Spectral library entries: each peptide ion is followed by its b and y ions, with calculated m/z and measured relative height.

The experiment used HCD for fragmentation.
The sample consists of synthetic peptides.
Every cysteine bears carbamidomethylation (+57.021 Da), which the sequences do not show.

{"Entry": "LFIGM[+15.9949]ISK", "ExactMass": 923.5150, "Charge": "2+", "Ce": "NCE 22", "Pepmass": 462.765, "mzs": [147.113,234.145,261.160,332.689,374.244,406.223,551.286,664.370,811.438], "intensities": [0.010,0.020,0.550,0.060,0.040,0.060,0.320,1.000,0.160], "ion": ["y1","y2","b2","y6(2+)","b3","y7(2+)","y5","y6","y7"]}

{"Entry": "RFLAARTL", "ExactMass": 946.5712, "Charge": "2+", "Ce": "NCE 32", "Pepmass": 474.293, "mzs": [132.102,233.150,304.177,358.222,408.746,417.261,460.288,488.298,531.325,559.335,644.409,791.477], "intensities": [0.240,0.510,0.120,1.000,0.300,0.300,0.110,0.370,0.470,0.540,0.690,0.990], "ion": ["y1","y2","b2","b6(2+)","b7(2+)","b3","y4","b4","y5","b5","y6","y7"]}

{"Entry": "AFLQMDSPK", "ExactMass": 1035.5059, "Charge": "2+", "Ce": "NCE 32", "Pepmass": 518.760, "mzs": [147.113,219.113,244.166,331.198,332.197,353.165,409.707,446.225,460.255,483.242,577.265,705.324,706.323,818.408,965.476], "intensities": [0.070,0.740,0.250,0.270,0.110,0.020,0.120,0.160,0.010,0.030,0.590,0.730,0.150,1.000,0.040], "ion": ["y1","b2","y2","y3","b3","y6(2+)","y7(2+)","y4","b4","y8(2+)","y5","y6","b6","y7","y8"]}

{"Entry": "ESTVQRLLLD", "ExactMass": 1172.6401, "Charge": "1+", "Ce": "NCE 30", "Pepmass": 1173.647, "mzs": [318.130,545.257,701.358,757.457,814.442,856.525,927.526,1040.610,1044.605], "intensities": [0.050,0.040,0.230,0.030,0.080,0.050,0.190,1.000,0.350], "ion": ["b3","b5","b6","y6","b7","y7","b8","b9","y9"]}

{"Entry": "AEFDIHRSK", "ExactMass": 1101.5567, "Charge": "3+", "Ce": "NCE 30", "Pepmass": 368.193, "mzs": [147.113,201.087,234.145,264.156,320.698,378.212,390.246,451.746,516.267,527.305,640.389,755.416], "intensities": [0.050,0.300,0.070,0.420,0.610,0.380,0.360,0.580,0.120,1.000,0.450,0.540], "ion": ["y1","b2","y2","y4(2+)","y5(2+)","y6(2+)","y3","y7(2+)","y8(2+)","y4","y5","y6"]}

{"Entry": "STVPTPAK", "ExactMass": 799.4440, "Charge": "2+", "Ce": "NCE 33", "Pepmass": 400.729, "mzs": [147.113,189.087,218.150,257.155,315.203,416.250,513.303,612.372], "intensities": [0.240,0.280,0.090,0.110,1.000,0.130,0.480,0.140], "ion": ["y1","b2","y2","y5(2+)","y3","y4","y5","y6"]}

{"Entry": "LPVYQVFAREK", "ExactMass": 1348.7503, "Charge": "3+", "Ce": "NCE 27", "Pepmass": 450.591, "mzs": [147.113,211.144,310.213,325.685,375.219,432.257,439.248,503.294,520.780,570.314,601.334,602.330,618.840,650.362,700.403,749.430,877.489,1040.552], "intensities": [0.026,0.052,0.013,0.052,0.026,0.026,0.052,0.156,0.377,0.403,0.052,0.026,1.000,0.286,0.026,0.130,0.078,0.104], "ion": ["y1","b2","b3","y5(2+)","y6(2+)","y3","y7(2+)","y4","y8(2+)","y9(2+)","b5","b10(2+)","y10(2+)","y5","b6","y6","y7","y8"]}

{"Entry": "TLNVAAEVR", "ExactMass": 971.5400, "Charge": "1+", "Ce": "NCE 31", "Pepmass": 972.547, "mzs": [175.119,274.187,329.182,403.230,570.325,644.373,699.367], "intensities": [0.620,1.000,0.080,0.060,0.200,0.080,0.110], "ion": ["y1","y2","b3","y3","b6","y6","b7"]}

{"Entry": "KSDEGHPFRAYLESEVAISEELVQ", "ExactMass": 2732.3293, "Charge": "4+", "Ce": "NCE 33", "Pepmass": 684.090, "mzs": [147.076,246.145,331.161,359.229,460.204,582.941,615.964,639.643,644.807,654.284,677.337,701.349,706.348,765.870,792.377,809.386,873.908,923.442,958.961,1015.503,1059.019,1123.540,1188.061,1244.603], "intensities": [1.000,0.240,0.010,0.010,0.020,0.160,0.190,0.200,0.010,0.050,0.020,0.030,0.050,0.040,0.020,0.030,0.350,0.270,0.500,0.220,0.060,0.070,0.160,0.020], "ion": ["y1","y2","b3","y3","b4","b15(3+)","b16(3+)","b17(3+)","b11(2+)","b6","b18(3+)","b12(2+)","b19(3+)","b13(2+)","b21(3+)","b14(2+)","b15(2+)","b16(2+)","b17(2+)","b18(2+)","b19(2+)","b20(2+)","b21(2+)","b22(2+)"]}

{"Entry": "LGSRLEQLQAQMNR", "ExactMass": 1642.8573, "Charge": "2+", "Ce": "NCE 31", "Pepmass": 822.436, "mzs": [175.119,258.145,289.162,414.246,420.202,513.291,527.330,548.261,548.809,619.298,656.373,735.380,747.357,784.431,860.441,897.515,988.499,1025.574,1096.611,1117.542,1224.670,1230.626,1355.710,1469.753], "intensities": [0.918,0.131,0.164,0.410,0.295,0.229,0.131,0.443,0.115,0.344,0.705,0.131,0.492,0.394,0.508,0.312,1.000,0.492,0.295,0.606,0.312,0.443,0.164,0.443], "ion": ["y1","b3","y2","b4","y3","b9(2+)","b5","y4","b10(2+)","y5","b6","b13(2+)","y6","b7","y7","b8","y8","b9","b10","y9","b11","y10","b12","b13"]}

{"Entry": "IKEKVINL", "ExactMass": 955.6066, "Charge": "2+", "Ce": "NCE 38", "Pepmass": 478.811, "mzs": [132.102,242.186,246.145,358.221,359.229,371.229,422.269,458.297,499.324,586.392,598.392,711.476,715.435,825.519,843.530], "intensities": [0.972,0.417,0.750,0.125,0.125,0.514,0.472,0.097,0.319,0.236,1.000,0.250,0.556,0.194,0.542], "ion": ["y1","b2","y2","y6(2+)","y3","b3","y7(2+)","y4","b4","y5","b5","b6","y6","b7","y7"]}

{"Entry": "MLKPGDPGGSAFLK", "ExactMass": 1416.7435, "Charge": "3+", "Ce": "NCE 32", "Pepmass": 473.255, "mzs": [147.113,245.132,260.197,283.171,321.668,373.227,388.719,398.705,407.265,427.215,446.232,470.280,478.302,523.269,527.301,565.334,587.317,622.356,642.328,643.859,679.377,776.430,891.457,948.479,1011.493,1045.531], "intensities": [0.350,0.160,0.250,0.050,0.070,0.050,0.990,0.030,0.170,0.010,0.020,0.010,0.130,0.640,0.120,0.130,0.530,0.450,0.430,0.100,1.000,0.930,0.040,0.100,0.020,0.460], "ion": ["y1","b2","y2","y5(2+)","b6(2+)","b3","y8(2+)","b8(2+)","y3","b9(2+)","y9(2+)","b4","y4","y11(2+)","b5","y5","y12(2+)","y6","b6","y13(2+)","y7","y8","y9","y10","b11","y11"]}

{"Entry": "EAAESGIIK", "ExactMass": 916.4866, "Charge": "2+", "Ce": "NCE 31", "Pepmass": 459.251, "mzs": [147.113,201.087,260.197,272.124,373.281,430.302,517.334,646.377,717.414,788.451], "intensities": [0.330,0.490,0.440,0.020,0.040,0.210,1.000,0.510,0.550,0.080], "ion": ["y1","b2","y2","b3","y3","y4","y5","y6","y7","y8"]}